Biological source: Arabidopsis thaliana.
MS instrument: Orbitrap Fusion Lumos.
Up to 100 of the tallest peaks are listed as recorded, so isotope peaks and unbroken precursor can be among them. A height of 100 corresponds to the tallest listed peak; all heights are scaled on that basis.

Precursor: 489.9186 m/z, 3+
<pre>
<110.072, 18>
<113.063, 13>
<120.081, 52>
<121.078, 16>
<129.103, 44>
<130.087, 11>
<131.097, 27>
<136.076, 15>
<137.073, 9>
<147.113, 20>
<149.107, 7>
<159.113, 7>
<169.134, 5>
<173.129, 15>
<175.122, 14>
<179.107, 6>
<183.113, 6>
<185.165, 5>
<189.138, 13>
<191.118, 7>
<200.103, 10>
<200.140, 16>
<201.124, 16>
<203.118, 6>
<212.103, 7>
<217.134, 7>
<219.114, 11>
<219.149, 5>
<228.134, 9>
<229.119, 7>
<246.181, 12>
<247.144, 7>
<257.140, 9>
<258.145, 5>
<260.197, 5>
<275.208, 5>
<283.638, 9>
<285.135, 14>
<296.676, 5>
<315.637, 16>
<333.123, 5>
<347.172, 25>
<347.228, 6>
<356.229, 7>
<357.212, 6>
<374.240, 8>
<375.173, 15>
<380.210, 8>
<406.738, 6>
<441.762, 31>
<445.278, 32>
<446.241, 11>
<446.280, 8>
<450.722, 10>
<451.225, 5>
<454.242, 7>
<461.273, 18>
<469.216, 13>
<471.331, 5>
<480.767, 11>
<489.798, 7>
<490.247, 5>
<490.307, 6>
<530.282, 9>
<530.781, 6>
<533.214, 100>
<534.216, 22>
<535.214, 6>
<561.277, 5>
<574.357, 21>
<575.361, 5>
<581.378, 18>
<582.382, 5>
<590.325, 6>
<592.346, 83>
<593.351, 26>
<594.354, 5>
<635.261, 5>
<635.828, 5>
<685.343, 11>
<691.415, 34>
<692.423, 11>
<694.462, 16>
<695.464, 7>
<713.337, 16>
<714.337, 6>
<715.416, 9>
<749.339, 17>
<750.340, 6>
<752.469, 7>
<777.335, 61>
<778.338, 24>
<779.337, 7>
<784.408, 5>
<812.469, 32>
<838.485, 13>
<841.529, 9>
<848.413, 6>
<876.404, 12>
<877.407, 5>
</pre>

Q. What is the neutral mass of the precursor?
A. A neutral mass of 1466.734 Da follows from (m/z − 1.00728) × 3.

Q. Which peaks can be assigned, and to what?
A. 147.113 = y1 +K, 246.181 = y2 +V, 374.240 = y3 +Q, 445.278 = y4 +A, 592.346 = y5 +F, 296.676 = y5^2, 691.415 = y6 +V, 838.485 = y7 +F, 533.214 = b5, 315.637 = b6^2 +P, 777.335 = b7 +F, 876.404 = b8 +V, 129.103 = y1-H2O, 130.087 = y1-NH3, 356.229 = y3-H2O, 357.212 = y3-NH3, 469.216 = b5-CH4SO, 713.337 = b7-CH4SO, 749.339 = a7, 848.413 = a8, 212.103 = internal GGP, 347.172 = internal FAQ, 446.241 = internal VFAQ, 120.081 = immonium F, 446.280 = y4 13C, 534.216 = b5 13C, 535.214 = b5 13C2, 593.351 = y5 13C, 594.354 = y5 13C2, 692.423 = y6 13C, 714.337 = b7-CH4SO 13C, 750.340 = a7 13C, 778.338 = b7 13C, 779.337 = b7 13C2, 877.407 = b8 13C

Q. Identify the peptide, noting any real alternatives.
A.
  M(ox)RDGGPFVFAQVK: 99%